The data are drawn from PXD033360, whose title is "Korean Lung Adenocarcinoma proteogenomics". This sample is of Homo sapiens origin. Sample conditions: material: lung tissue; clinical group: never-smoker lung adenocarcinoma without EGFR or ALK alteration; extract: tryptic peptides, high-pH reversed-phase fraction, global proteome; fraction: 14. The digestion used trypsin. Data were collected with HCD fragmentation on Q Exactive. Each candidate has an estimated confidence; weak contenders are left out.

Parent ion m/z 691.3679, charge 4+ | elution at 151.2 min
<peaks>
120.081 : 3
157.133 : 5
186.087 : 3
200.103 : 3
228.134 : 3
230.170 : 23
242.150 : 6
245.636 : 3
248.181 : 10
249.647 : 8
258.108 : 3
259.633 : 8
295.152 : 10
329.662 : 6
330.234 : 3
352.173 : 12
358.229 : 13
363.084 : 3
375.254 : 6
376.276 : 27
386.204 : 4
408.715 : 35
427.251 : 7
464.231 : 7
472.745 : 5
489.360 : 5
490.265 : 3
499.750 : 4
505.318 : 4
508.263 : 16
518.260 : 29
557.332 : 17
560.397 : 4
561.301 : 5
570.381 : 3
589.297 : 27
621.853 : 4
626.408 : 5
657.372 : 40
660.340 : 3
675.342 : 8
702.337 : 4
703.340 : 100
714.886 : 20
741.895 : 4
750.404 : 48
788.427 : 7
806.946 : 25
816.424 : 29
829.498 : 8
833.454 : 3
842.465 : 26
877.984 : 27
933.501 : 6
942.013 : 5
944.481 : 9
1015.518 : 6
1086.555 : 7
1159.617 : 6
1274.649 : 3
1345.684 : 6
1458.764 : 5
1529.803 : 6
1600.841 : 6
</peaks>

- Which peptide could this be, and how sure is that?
  [TMT6plex]-QC[Carbamidomethyl]ANLQAAIADAEQRGEM[Oxidation]ALK[TMT6plex]
Confidence: probable, 90%

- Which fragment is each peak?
  tag ion (230.17), internal-ADA (258.11), a1 (330.23), b1 (358.23), y1 (376.28), y2 (489.36), a2 (490.27), b2 (518.26), y3 (560.40), a3 (561.30), b3 (589.30), a4 (675.34), b4 (703.34), a5 (788.43), b5 (816.42), y6-CH4SO (829.50), b6 (944.48), b7 (1015.52), b8 (1086.56)